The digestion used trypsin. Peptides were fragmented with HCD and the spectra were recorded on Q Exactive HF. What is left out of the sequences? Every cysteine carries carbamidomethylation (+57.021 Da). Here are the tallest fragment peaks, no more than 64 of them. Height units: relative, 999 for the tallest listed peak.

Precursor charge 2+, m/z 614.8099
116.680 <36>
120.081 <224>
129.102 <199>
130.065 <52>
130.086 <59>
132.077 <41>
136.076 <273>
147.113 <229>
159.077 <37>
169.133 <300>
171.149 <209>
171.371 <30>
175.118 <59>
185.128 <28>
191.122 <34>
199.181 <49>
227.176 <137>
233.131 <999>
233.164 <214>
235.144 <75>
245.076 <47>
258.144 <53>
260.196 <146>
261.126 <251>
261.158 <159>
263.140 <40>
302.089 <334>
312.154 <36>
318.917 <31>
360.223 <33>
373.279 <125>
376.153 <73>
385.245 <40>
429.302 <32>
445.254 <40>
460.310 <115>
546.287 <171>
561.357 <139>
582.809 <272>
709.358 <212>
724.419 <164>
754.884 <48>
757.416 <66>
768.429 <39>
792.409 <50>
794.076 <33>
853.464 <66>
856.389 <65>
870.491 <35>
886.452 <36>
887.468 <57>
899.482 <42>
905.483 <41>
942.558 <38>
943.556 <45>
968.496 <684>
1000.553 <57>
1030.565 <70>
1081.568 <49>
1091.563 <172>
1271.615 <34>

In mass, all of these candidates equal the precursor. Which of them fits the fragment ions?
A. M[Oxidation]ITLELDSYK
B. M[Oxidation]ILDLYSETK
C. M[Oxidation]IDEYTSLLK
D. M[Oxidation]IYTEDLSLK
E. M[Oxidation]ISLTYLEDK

M[Oxidation]IDEYTSLLK, candidate C.

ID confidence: confident
Fragment assignments: 129.102 (y1-H2O) | 130.086 (y1-NH3) | 136.076 (imm. Y) | 147.113 (y1) | 199.181 (internal-LL-CO) | 227.176 (internal-LL) | 233.131 (a2) | 245.076 (internal-DE) | 260.196 (y2) | 261.126 (b2) | 312.154 (b3-CH4SO) | 373.279 (y3) | 376.153 (b3) | 460.310 (y4) | 561.357 (y5) | 582.809 (prec-CH4SO²⁺) | 724.419 (y6) | 853.464 (y7) | 968.496 (y8) | 1081.568 (y9)